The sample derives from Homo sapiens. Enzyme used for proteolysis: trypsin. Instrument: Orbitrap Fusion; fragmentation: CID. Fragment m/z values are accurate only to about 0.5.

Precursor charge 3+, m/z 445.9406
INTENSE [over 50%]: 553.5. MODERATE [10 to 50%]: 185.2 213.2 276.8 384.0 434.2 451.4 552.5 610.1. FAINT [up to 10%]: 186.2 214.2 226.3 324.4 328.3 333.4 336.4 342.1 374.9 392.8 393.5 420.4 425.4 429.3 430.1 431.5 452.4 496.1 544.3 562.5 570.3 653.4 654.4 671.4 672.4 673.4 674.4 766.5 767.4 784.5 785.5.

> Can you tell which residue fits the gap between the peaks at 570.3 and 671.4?
gap=101.1; residue=threonine (T); residue mass=101.0

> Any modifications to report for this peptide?
Yes, as follows: a TMTpro tag on K9.

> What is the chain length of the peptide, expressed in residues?
It has 9 residues.

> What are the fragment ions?
553.5 y7-H2O++ | 276.8 b5-H2O++ or y2++ | 384.0 y4++ or b7-H2O++ | 451.4 y1 | 552.5 y2 | 434.2 b8-H2O++ or y1-NH3 | 610.1 y8-H2O++ | 213.2 b2 | 185.2 a2 | 784.5 b7 | 333.4 y3++ | 671.4 b6 | 392.8 b7++ | 785.5 b7 isotope | 653.4 b6-H2O | 562.5 y7++ | 452.4 y1 isotope | 374.9 y4-H2O++ | 431.5 y5-H2O++ | 570.3 b5 | 672.4 b6 isotope | 328.3 b3 | 654.4 b6-H2O isotope

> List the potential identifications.
VLDELTLTK[+304.2071]
Reliability: firm
Other contenders: none

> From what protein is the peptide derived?
Keratin, type I cytoskeletal 10 (KRT10, P13645), residues 258 to 266.

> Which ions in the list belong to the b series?
b2, b3, b5, b6 and b7.

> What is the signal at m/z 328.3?
The ion at m/z 328.3 is b3, corresponding to the first 3 residues (VLD), charge 1+.

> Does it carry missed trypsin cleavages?
No missed sites.